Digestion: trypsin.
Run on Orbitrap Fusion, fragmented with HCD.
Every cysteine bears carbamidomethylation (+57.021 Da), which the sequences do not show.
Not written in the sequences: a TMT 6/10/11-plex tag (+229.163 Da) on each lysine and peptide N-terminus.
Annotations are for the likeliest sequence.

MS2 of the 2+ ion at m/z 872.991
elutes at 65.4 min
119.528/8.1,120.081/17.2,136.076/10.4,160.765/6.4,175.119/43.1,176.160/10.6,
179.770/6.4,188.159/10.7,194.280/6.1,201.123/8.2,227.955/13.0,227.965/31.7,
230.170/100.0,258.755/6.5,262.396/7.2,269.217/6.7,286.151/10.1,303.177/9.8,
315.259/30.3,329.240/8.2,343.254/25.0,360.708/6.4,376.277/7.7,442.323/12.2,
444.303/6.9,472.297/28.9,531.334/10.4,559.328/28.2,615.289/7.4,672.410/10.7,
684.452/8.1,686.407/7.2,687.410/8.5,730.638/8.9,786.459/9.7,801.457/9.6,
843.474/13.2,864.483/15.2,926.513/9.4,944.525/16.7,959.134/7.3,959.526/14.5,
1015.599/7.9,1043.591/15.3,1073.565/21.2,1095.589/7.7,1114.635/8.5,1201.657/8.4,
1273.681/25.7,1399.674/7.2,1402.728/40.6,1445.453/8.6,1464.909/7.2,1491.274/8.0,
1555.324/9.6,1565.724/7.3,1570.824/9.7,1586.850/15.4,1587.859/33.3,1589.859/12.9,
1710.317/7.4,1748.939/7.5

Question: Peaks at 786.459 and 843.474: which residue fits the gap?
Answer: The distance between the peaks is 57.015, which fits the residue mass of glycine (G), 57.021.

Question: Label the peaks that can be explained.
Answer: 175.119 is y1+, 201.123 is int(SL), 230.170 is intact tag, 286.151 is y2-NH3+, 303.177 is y2+, 315.259 is a1+, 343.254 is b1+, 444.303 is a2+, 472.297 is b2+, 531.334 is a3+, 559.328 is b3+, 672.410 is b4+, 786.459 is b5+, 801.457 is y7+, 843.474 is b6+, 864.483 is parent-NH3++, 926.513 is b7-H2O+, 944.525 is b7+, 959.526 is y9+, 1015.599 is a8+, 1043.591 is b8+, 1073.565 is y10+, 1114.635 is b9+, 1201.657 is b10+, 1273.681 is y12+, 1402.728 is y13+

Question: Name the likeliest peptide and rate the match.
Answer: IESLNGTVASLQQR (high, 99%)

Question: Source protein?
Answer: RE07060p (Q4QQC1), residues 644 to 657 (not unique: other genes encoding it, 1).

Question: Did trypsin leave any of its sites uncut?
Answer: There are none.

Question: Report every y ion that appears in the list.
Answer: y1, y2, y7, y9, y10, y12 and y13.

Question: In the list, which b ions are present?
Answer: b1, b2, b3, b4, b5, b6, b7, b8, b9 and b10.